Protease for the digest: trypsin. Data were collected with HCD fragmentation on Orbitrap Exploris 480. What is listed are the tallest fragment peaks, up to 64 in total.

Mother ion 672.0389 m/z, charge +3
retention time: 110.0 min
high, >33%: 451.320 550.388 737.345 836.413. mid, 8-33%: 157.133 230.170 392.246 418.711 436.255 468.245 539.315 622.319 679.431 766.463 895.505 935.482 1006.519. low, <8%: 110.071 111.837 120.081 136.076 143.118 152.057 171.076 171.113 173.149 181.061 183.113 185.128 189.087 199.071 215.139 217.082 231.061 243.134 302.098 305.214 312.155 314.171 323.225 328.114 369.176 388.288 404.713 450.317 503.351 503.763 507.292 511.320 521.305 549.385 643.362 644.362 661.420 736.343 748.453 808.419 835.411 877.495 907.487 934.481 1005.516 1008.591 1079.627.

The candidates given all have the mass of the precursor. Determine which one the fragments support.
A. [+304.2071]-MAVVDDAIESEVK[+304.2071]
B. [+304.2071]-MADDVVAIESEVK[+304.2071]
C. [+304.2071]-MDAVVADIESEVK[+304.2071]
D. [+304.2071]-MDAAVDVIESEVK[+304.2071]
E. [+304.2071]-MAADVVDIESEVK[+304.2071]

B ([+304.2071]-MADDVVAIESEVK[+304.2071]).

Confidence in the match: confident, 99%
Peak annotations: int(VA-CO) at 143.118 | int(AI-CO) at 157.133 | int(VA) at 171.113 | int(AI) at 185.128 | int(ES-CO) at 189.087 | int(ES-H2O) at 199.071 | int(IE-CO) at 215.139 | int(ES) at 217.082 | int(DD) at 231.061 | int(IE) at 243.134 | int(ADD) at 302.098 | whole tag at 305.214 | int(DVV) at 314.171 | b_1 at 436.255 | y_1 at 451.320 | b_2 at 507.292 | y_2 at 550.388 | b_3 at 622.319 | y_3-H2O at 661.420 | y_3 at 679.431 | b_4 at 737.345 | y_4-H2O at 748.453 | y_4 at 766.463 | a_5 at 808.419 | b_5 at 836.413 | y_5-H2O at 877.495 | y_5 at 895.505 | a_6 at 907.487 | b_6 at 935.482 | b_7 at 1006.519 | y_6 at 1008.591 | y_7 at 1079.627